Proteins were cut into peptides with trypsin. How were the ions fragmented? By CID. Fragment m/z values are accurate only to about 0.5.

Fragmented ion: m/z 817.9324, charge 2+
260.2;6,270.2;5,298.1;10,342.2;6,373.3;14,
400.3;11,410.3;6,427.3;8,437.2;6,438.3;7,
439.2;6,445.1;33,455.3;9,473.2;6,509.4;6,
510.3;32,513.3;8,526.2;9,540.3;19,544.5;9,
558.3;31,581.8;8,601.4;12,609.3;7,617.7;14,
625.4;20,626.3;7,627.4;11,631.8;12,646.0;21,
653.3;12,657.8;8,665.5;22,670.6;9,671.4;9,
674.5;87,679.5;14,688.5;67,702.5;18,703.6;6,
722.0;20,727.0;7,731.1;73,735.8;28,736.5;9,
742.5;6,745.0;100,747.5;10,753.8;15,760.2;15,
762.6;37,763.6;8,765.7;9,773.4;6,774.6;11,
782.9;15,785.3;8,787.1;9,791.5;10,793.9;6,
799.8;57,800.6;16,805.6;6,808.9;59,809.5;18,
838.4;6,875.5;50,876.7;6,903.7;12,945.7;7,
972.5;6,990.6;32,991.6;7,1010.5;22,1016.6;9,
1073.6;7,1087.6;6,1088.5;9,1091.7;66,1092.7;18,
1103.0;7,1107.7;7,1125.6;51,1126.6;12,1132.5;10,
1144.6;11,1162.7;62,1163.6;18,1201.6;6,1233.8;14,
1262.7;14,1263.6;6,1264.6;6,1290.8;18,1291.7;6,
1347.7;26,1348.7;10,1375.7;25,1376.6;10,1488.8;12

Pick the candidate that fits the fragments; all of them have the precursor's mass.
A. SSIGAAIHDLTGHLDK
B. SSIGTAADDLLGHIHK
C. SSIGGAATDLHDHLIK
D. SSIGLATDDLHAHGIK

Option: C; peptide: SSIGGAATDLHDHLIK.

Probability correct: 0.99
Matched peaks:
745.0  b15 2+
674.5  y13 2+
731.1  y14 2+
688.5  b14 2+
1091.7  y9
1162.7  y10
808.9  precursor-H2O 2+
1125.6  b12
875.5  y7
762.6  y6
990.6  y8
510.3  y4
1347.7  y13
1375.7  b14
1010.5  b11
646.0  y12 2+
625.4  y5
1163.6  y10 isotope
1092.7  y9 isotope
1290.8  y12
1262.7  b13
1233.8  y11
373.3  y3
1126.6  b12 isotope
1488.8  b15
631.8  b13 2+
1144.6  y10-H2O
774.6  y15 2+
1376.6  b14 isotope
1348.7  y13 isotope
455.3  b6-H2O
581.8  y10 2+
763.6  y6 isotope
991.6  y8 isotope
1073.6  y9-H2O
626.3  y5 isotope
742.5  b9-H2O
876.7  y7 isotope
1263.6  b13 isotope
1291.7  y12 isotope
972.5  y8-H2O
473.2  b6
270.2  b3-H2O